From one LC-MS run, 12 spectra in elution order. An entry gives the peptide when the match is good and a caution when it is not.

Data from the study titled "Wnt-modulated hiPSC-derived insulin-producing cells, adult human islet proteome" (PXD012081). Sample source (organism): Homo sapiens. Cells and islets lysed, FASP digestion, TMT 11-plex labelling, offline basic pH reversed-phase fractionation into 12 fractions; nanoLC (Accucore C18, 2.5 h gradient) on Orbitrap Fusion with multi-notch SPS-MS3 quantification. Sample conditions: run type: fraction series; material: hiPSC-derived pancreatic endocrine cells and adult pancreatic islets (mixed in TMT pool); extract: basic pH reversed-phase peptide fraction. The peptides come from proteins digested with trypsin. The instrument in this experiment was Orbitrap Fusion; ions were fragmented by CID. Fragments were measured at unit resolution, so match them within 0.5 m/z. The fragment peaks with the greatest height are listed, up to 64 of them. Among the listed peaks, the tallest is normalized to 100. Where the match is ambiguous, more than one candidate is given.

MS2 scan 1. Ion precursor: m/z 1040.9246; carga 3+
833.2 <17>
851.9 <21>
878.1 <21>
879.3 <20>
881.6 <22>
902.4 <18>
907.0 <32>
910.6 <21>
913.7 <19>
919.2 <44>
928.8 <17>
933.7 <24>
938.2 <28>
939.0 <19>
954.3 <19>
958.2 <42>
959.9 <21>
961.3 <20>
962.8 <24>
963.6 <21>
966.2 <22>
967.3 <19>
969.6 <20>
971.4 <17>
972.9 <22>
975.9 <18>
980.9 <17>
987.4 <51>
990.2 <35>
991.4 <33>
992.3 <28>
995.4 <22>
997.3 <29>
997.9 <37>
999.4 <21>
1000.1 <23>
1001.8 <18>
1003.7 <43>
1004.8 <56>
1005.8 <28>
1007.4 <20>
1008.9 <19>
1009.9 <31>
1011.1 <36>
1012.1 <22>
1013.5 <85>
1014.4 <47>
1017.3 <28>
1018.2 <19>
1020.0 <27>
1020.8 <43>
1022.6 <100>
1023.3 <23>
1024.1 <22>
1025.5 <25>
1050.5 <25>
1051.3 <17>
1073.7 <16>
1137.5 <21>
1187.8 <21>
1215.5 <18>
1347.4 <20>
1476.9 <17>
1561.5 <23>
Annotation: no assignments
Potential peptides: unassigned

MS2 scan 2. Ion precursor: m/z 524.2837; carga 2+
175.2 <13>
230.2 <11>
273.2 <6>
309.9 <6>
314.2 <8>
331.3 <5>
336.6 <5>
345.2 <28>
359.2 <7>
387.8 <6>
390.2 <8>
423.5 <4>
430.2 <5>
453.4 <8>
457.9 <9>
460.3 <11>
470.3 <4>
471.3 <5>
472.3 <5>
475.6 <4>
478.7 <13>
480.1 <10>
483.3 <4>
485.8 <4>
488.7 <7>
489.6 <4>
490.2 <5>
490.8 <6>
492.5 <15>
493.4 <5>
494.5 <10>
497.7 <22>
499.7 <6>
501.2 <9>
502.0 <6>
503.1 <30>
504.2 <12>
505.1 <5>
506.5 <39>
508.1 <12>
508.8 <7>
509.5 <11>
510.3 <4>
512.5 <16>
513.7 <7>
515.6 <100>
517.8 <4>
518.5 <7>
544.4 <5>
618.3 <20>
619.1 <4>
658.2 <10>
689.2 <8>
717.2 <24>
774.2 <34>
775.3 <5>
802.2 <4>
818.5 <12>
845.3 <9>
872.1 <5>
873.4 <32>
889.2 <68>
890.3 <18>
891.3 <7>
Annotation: 175.2 -> y1 +R; 331.3 -> y3 +GV; 430.2 -> y4 +V; 544.4 -> y5 +N; 658.2 -> y6 +N; 390.2 -> b1 +[TMT6plex]-C[Carbamidomethyl]; 618.3 -> b3 +NN; 717.2 -> b4 +V; 774.2 -> b5 +G; 873.4 -> b6 +V; 314.2 -> y3-NH3; 515.6 -> precursor-H2O^2+; 619.1 -> b3 13C; 775.3 -> b5 13C
Potential peptides:
1. [TMT6plex]-C[Carbamidomethyl]NNVGVR | 0.85
2. none of these | 0.15

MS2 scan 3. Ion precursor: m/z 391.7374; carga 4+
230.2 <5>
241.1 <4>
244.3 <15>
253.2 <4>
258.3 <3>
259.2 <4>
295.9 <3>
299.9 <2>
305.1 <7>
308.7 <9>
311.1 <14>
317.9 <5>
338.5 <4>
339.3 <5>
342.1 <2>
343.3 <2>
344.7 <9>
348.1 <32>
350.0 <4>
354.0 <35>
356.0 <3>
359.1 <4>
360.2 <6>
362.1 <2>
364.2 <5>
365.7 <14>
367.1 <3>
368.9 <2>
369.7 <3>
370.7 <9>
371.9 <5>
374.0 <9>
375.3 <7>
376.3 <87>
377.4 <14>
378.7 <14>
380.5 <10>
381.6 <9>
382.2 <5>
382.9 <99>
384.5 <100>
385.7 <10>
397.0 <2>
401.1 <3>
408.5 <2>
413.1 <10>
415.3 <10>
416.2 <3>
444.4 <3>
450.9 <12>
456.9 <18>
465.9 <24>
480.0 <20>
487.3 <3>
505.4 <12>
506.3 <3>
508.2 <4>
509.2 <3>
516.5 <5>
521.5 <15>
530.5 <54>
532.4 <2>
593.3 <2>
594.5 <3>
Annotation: 376.3 -> y1 +K[TMT6plex]; 505.4 -> y2 +E; 343.3 -> b1 +[TMT6plex]-L; 365.7 -> b4^2+ +LHH; 415.3 -> b5^2+ +V; 465.9 -> b6^2+ +T; 311.1 -> b6^3+; 530.5 -> b7^2+ +E; 354.0 -> b7^3+; 456.9 -> b6-H2O^2+; 521.5 -> b7-H2O^2+; 377.4 -> y1 13C; 506.3 -> y2 13C
Potential peptides:
1. [TMT6plex]-LLHHVTEEK[TMT6plex] | 0.85
2. none of these | 0.15

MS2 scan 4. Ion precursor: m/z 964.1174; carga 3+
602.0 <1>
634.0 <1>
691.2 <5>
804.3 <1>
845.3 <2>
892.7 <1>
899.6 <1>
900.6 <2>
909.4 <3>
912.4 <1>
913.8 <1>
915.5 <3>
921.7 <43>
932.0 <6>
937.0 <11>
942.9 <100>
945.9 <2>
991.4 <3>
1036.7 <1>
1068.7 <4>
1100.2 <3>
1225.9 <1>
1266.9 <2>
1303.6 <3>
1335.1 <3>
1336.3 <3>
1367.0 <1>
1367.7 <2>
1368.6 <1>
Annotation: 909.4 -> y5; 915.5 -> y11^2+; 691.2 -> b4; 991.4 -> b13^2+
Potential peptides:
1. [TMT6plex]-EC[Carbamidomethyl]GDLC[Carbamidomethyl]PGTM[Oxidation]EEK[TMT6plex]PM[Oxidation]C[Carbamidomethyl]EK[TMT6plex] | 0.90

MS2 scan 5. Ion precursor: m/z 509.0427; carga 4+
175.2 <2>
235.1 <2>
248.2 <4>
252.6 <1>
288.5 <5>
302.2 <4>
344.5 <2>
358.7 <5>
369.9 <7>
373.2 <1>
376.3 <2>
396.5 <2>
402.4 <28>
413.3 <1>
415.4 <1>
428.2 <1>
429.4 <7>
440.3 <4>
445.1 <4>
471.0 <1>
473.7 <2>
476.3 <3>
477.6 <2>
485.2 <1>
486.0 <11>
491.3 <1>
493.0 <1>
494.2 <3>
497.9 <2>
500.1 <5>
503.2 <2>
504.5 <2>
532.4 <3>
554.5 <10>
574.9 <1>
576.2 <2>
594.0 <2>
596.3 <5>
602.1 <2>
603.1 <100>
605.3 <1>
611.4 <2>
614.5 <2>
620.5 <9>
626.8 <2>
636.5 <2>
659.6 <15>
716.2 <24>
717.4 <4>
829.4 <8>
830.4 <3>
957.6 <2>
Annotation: no assignments
Potential peptides: no confident match

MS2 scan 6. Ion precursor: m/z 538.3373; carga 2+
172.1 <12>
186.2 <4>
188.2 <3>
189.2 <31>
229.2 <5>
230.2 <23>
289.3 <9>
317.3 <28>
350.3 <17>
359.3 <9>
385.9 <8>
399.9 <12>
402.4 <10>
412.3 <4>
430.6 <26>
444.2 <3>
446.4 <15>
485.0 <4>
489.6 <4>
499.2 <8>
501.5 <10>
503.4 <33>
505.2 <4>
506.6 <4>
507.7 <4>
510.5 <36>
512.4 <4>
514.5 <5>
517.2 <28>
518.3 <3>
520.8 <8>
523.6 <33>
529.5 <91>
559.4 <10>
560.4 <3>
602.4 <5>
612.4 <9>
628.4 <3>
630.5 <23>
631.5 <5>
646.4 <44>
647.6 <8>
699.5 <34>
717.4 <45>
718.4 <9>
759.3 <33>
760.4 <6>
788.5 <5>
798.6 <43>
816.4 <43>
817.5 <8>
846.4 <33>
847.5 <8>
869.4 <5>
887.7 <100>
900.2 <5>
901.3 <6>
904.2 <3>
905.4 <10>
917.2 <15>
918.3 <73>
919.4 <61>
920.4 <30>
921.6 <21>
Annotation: 446.4 -> y4; 559.4 -> y5 +L; 646.4 -> y6 +S; 759.3 -> y7 +L; 317.3 -> b1 +[TMT6plex]-S; 517.2 -> b3 +LS; 630.5 -> b4 +L; 628.4 -> y6-H2O; 412.3 -> b2-H2O; 499.2 -> b3-H2O; 612.4 -> b4-H2O; 289.3 -> a1; 402.4 -> a2; 489.6 -> a3; 602.4 -> a4; 529.5 -> precursor-H2O^2+; 518.3 -> b3 13C; 560.4 -> y5 13C; 631.5 -> b4 13C; 647.6 -> y6 13C; 760.4 -> y7 13C
Potential peptides:
1. [TMT6plex]-SLSLLASR | 0.70
2. none of these | 0.30

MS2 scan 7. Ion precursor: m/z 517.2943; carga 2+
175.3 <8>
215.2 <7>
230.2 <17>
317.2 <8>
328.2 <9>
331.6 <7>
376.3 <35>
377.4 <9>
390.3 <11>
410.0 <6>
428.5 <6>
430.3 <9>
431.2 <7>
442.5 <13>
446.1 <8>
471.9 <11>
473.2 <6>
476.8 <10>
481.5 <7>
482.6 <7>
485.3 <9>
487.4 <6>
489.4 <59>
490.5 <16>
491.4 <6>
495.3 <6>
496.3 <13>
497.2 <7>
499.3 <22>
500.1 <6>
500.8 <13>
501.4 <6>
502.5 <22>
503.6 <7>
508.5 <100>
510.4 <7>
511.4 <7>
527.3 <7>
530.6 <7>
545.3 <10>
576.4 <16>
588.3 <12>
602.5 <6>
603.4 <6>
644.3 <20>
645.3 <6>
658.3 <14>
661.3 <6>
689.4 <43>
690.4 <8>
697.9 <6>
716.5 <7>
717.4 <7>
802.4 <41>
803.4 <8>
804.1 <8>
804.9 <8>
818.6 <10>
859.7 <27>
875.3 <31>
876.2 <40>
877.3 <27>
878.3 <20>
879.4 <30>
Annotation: no assignments
Potential peptides: unknown

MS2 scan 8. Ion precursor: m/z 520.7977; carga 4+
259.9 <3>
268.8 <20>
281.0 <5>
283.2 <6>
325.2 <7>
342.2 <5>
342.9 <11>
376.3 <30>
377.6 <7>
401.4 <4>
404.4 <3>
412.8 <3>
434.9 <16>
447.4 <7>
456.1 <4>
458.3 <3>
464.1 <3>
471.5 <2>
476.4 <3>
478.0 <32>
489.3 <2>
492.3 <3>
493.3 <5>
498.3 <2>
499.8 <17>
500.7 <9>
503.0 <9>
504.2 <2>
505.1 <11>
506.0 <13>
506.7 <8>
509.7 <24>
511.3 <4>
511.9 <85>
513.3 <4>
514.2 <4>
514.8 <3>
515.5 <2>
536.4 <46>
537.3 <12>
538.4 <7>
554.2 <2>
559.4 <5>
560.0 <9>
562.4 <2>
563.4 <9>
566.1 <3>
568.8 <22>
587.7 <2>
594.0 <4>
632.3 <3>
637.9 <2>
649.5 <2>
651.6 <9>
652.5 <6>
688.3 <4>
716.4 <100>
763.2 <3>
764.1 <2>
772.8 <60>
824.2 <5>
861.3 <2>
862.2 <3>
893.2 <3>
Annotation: no assignments
Potential peptides: no reliable match

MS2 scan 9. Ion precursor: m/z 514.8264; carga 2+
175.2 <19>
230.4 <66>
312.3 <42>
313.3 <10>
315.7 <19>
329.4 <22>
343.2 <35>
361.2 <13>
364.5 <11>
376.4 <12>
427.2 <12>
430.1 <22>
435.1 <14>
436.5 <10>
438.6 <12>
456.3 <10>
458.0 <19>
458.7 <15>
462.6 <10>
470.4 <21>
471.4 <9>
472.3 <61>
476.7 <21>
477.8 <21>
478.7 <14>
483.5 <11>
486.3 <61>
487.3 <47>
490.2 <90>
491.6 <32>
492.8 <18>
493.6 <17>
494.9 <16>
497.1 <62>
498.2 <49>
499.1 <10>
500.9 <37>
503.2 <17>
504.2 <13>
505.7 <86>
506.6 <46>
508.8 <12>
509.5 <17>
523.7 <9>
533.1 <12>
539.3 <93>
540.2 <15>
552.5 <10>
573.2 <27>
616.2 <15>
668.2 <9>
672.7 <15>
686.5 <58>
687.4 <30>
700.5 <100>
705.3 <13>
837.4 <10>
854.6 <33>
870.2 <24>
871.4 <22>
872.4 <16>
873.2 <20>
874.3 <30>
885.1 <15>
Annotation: no assignments
Potential peptides: no peptide assigned

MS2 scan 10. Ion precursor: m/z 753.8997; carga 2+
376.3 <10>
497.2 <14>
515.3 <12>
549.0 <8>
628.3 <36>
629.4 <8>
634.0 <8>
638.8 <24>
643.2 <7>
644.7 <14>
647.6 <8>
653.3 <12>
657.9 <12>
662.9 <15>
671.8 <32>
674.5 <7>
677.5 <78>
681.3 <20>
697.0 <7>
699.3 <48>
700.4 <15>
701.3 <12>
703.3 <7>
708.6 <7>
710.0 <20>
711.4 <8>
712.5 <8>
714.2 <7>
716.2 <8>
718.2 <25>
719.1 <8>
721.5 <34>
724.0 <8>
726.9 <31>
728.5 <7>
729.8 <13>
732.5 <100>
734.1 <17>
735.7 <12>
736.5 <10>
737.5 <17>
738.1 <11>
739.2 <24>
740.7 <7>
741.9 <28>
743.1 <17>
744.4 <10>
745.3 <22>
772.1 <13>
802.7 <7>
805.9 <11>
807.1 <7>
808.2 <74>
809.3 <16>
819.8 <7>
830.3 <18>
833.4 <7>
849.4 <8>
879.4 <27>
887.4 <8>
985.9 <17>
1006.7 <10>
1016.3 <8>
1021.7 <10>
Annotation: no assignments
Potential peptides: no confident match

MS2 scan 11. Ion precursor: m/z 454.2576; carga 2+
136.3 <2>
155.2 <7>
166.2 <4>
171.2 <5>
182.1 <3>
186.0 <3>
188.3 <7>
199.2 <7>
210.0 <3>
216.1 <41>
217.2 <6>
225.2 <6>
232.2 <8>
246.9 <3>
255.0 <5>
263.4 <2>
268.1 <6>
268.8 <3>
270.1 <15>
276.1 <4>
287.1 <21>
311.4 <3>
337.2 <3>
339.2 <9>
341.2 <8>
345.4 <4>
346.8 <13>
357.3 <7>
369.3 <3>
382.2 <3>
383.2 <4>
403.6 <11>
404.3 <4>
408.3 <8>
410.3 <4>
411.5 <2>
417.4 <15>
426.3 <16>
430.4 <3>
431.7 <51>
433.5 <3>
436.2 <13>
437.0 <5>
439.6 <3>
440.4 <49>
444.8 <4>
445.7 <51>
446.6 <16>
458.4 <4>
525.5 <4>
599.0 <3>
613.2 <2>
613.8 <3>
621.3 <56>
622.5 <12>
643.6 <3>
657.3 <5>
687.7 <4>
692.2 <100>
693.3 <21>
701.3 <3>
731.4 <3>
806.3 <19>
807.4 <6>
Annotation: no assignments
Potential peptides: no confident match

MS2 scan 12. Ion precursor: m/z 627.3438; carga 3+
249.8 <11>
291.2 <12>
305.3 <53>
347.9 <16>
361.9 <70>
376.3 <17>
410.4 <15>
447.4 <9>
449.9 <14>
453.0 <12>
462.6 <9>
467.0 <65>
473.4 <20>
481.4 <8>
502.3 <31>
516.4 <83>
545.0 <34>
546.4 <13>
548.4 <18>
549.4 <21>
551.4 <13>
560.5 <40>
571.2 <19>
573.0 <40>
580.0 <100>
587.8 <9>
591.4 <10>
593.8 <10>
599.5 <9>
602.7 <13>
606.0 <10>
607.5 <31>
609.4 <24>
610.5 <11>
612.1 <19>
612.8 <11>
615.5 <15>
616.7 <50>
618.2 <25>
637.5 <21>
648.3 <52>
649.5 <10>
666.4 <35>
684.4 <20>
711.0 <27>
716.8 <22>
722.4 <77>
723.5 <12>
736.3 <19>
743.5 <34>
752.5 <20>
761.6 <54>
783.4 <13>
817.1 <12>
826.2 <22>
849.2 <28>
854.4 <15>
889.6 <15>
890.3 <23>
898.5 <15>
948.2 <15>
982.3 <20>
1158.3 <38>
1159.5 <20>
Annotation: 376.3 -> y1 +K[TMT6plex]; 580.0 -> y6^2+; 637.5 -> y7^2+ +D; 711.0 -> y8^2+ +M[Oxidation]; 607.5 -> b3 +[TMT6plex]-DDM[Oxidation]; 722.4 -> b4 +D; 473.4 -> y2-H2O or y4^2+; 502.3 -> y5^2+ or b9^3+; 723.5 -> b4 13C
Potential peptides:
1. [TMT6plex]-DDM[Oxidation]DRGK[TMT6plex]PDK[TMT6plex] | 0.40
2. none of these | 0.60